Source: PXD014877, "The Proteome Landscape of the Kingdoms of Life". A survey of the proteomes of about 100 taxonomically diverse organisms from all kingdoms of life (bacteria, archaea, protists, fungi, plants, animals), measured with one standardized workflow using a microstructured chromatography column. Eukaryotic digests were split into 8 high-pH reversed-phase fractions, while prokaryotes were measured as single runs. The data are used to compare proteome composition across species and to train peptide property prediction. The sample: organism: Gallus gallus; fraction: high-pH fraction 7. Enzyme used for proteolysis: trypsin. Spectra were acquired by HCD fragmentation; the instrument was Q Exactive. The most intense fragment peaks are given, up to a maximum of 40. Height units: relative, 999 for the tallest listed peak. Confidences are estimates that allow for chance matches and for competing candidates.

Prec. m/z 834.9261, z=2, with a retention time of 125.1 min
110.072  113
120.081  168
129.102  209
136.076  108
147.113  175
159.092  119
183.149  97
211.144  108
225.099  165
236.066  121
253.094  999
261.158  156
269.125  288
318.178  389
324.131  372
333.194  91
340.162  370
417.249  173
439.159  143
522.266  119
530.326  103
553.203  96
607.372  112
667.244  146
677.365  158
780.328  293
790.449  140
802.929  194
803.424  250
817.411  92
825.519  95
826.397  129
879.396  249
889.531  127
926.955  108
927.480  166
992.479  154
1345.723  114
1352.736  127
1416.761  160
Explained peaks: 147.113: y1 +K, 261.158: y2 +N, 318.178: y3 +G, 417.249: y4 +V, 530.326: y5 +L, 677.365: y6 +M[+15.9949], 790.449: y7 +I, 889.531: y8 +V, 1345.723: y12, 1416.761: y13 +A, 253.094: b2 +DH, 324.131: b3 +A, 439.159: b4 +D, 553.203: b5 +N, 667.244: b6 +N, 780.328: b7 +I, 879.396: b8 +V, 992.479: b9 +I, 129.102: y1-H2O, 825.519: y8-CH4SO, 225.099: a2, 802.929: p-CH4SO++, 110.072: Imm-H, 803.424: p-CH4SO++ M+1
Likeliest peptide: DHADNNIVIM[+15.9949]LVGNK
Certainty: 0.99
Theoretical neutral mass: 1667.8301 Da | Error: +4.5 ppm | Bond coverage: 13 of 14 | Residues the ladder does not order: D1-H2